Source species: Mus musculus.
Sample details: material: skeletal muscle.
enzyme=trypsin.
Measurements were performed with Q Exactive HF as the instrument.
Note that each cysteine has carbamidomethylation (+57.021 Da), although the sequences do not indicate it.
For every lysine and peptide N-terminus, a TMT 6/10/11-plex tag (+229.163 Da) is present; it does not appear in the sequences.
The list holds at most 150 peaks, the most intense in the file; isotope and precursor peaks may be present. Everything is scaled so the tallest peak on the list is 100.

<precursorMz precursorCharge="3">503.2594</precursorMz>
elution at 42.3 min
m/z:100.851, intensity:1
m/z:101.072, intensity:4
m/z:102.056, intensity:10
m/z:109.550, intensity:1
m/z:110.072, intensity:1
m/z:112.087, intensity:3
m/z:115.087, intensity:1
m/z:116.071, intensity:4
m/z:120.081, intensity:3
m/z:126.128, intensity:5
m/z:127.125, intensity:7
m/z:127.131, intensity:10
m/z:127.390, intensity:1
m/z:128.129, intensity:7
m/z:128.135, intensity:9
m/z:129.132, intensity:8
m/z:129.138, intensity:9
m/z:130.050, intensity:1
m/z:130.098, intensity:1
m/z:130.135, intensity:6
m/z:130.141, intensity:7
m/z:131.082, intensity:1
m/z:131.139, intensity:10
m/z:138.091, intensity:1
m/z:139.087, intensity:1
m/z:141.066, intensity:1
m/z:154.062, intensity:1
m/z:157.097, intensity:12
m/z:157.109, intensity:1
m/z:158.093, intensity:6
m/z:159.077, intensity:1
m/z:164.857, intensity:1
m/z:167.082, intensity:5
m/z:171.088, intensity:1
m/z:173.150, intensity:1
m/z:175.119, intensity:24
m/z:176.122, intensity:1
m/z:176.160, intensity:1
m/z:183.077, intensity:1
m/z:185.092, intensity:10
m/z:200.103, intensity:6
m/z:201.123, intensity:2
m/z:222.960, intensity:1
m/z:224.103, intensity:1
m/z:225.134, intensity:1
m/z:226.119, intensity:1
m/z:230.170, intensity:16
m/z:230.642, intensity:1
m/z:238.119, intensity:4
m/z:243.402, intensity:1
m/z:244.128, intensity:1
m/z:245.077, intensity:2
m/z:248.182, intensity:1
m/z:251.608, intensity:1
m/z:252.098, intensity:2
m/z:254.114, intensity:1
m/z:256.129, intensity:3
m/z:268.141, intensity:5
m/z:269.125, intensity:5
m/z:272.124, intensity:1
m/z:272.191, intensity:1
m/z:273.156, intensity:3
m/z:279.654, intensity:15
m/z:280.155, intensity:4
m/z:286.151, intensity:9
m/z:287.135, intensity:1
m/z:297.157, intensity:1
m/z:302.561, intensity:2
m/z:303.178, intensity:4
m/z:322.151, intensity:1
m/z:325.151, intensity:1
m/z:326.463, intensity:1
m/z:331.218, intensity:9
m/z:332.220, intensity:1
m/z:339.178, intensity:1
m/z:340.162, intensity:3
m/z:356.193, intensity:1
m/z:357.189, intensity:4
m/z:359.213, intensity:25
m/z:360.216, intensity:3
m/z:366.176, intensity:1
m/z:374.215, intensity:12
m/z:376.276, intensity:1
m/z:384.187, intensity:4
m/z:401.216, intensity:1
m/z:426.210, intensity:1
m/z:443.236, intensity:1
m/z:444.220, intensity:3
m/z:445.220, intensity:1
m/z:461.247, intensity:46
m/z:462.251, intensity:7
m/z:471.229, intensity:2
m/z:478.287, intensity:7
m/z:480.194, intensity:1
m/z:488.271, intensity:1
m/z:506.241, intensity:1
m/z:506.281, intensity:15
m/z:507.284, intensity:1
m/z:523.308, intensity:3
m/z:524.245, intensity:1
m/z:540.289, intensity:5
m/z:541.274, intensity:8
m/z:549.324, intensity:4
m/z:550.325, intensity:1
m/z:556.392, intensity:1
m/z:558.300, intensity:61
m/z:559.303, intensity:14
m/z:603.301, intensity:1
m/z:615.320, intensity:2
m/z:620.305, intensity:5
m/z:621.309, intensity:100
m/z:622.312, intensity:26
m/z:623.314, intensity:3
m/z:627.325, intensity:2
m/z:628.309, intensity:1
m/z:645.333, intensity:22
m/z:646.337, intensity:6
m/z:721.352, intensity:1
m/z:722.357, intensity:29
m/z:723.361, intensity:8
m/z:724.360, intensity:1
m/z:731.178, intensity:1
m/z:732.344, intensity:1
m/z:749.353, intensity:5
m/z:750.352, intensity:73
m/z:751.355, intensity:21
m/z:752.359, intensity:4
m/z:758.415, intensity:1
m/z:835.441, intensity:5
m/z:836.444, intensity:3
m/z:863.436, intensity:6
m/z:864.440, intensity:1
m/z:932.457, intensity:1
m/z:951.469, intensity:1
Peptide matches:
  EFDELSPSAQR [very high]
Modified residues: only the fixed ones
Backbone bonds with an ion: 10 of 10
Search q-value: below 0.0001
Source protein: Sarcoplasmic/endoplasmic reticulum calcium ATPase 2 (Atp2a2, O55143)
Protein positions: 656-666
Measured neutral mass: 1506.756 Da
Order taken from the database: none
Annotation: immonium Q = 101.07, immonium E = 102.06, immonium R-NH3 = 112.09, immonium F = 120.08, reporter = 126.13, reporter = 127.13, reporter = 127.13, reporter = 128.13, reporter = 128.14, reporter = 129.13, reporter = 129.14, reporter = 130.14, reporter = 130.14, int SA-CO = 131.08, reporter = 131.14, int SA-H2O = 141.07, int SP-CO = 157.10, y1-H2O+ = 157.11, y1-NH3+ = 158.09, int SA = 159.08, int SP-H2O = 167.08, y1+ = 175.12, y1+ M+1 = 176.12, int SP = 185.09, int AQ = 200.10, int LS = 201.12, whole tag = 230.17, int PSA-H2O = 238.12, int DE = 245.08, int SPS-H2O = 254.11, int PSA = 256.13, int SAQ-H2O = 269.13, int SPS = 272.12, y5++ = 279.65, y5++ M+1 = 280.16, y2-NH3+ = 286.15, int SAQ = 287.14, y2+ = 303.18, a1+ = 331.22, a1+ M+1 = 332.22, y3-NH3+ = 357.19, b1+ = 359.21, b1+ M+1 = 360.22, y3+ = 374.22, int PSAQ = 384.19, y4-H2O+ = 443.24, y4-NH3+ = 444.22, y4-NH3+ M+1 = 445.22, y4+ = 461.25, y4+ M+1 = 462.25, a2+ = 478.29, b2-H2O+ = 488.27, b2+ = 506.28, b2+ M+1 = 507.28, y5-H2O+ = 540.29, y5-NH3+ = 541.27, y5+ = 558.30, y5+ M+1 = 559.30, b3-H2O+ = 603.30, b3+ = 621.31, b3+ M+1 = 622.31, b3+ M+2 = 623.31, y6-H2O+ = 627.33, y6-NH3+ = 628.31, y6+ = 645.33, y6+ M+1 = 646.34, a4+ = 722.36, a4+ M+1 = 723.36, a4+ M+2 = 724.36, b4-H2O+ = 732.34, b4+ = 750.35, b4+ M+1 = 751.36, b4+ M+2 = 752.36, y7+ = 758.42, a5+ = 835.44, a5+ M+1 = 836.44, b5+ = 863.44, b5+ M+1 = 864.44, b6-H2O+ = 932.46